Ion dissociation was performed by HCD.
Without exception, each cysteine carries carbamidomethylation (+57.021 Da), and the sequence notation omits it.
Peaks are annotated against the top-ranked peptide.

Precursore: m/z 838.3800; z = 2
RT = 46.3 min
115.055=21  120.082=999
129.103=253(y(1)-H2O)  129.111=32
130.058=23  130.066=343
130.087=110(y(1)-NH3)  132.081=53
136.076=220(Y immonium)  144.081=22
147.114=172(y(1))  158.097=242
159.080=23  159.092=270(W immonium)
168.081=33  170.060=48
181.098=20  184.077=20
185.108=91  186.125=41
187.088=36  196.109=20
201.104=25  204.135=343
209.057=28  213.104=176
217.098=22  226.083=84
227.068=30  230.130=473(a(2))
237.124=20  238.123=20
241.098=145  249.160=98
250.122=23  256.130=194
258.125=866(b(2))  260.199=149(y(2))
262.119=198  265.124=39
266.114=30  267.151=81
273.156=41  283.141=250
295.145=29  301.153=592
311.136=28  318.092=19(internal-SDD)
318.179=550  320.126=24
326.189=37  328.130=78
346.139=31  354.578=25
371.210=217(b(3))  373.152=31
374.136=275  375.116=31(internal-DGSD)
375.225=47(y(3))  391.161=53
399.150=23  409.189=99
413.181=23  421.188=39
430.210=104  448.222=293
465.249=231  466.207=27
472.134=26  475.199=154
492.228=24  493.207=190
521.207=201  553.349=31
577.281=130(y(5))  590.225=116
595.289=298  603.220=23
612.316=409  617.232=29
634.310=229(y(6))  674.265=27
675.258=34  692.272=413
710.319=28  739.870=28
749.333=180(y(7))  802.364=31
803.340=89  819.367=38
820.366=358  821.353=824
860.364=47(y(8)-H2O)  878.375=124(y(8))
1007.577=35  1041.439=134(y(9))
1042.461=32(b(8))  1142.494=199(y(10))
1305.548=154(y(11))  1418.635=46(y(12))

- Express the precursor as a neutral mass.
  By the relation M = (m/z − 1.00728) × 2, M is 1674.745 Da.

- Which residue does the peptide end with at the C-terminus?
  That is lysine (K).

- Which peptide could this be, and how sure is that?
  WALYTYEDGSDDLK
Reliability: 99%

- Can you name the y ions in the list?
  y1, y2, y3, y5, y6, y7, y8, y9, y10, y11 and y12.

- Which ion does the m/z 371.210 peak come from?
  m/z: 371.210 | Ion: b(3) | Description: the first 3 residues (WAL), charge 1+

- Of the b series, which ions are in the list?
  b2, b3 and b8.